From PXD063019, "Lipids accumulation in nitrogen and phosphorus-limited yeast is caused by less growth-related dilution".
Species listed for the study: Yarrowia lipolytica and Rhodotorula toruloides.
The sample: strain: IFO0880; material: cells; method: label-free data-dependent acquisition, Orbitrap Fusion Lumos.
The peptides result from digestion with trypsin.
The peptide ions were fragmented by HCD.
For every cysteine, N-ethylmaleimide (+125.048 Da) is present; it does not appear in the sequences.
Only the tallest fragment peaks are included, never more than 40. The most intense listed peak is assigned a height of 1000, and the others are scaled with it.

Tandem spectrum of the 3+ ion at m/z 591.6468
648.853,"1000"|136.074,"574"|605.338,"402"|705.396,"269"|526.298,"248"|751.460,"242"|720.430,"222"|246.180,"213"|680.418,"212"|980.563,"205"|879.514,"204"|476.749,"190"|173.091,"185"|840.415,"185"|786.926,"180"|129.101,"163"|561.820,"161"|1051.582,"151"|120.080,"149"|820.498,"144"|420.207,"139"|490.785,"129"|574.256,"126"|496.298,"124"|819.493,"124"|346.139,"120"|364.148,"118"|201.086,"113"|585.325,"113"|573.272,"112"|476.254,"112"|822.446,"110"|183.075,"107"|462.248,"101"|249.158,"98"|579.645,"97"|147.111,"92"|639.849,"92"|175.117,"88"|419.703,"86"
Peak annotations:
- 136.074: imm. Y
- 173.091: a2
- 175.117: y1
- 183.075: b2-H2O
- 201.086: b2
- 346.139: b3-H2O
- 364.148: b3
- 490.785: y9++
- 496.298: y4
- 526.298: y10++
- 561.820: y11++
- 605.338: y12++
- 639.849: y13-H2O++
- 648.853: y13++
- 680.418: y6
- 705.396: y14++
- 751.460: y7
- 786.926: y15++
- 822.446: y16++
- 879.514: y8
- 980.563: y9
Peptide: EAYLSSAATQAALHALR
Assignment confidence: very strong
Modified residues: none | Monoisotopic mass: 1771.9217 Da | Error: -1.8 ppm | Matched intensity: 65% | Bonds covered: 13 of 16 | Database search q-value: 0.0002 | From protein: BY PROTMAP: gi|647402794|emb|CDR48995.1| RHTO0S22e00870g1_1 [Rhodosporidium toruloides] (FGENESH: predicted gene_15.176, A0A0K3CN26) | Observed mass: 1771.919 Da | Order taken from the database: A12-L13, H14-L16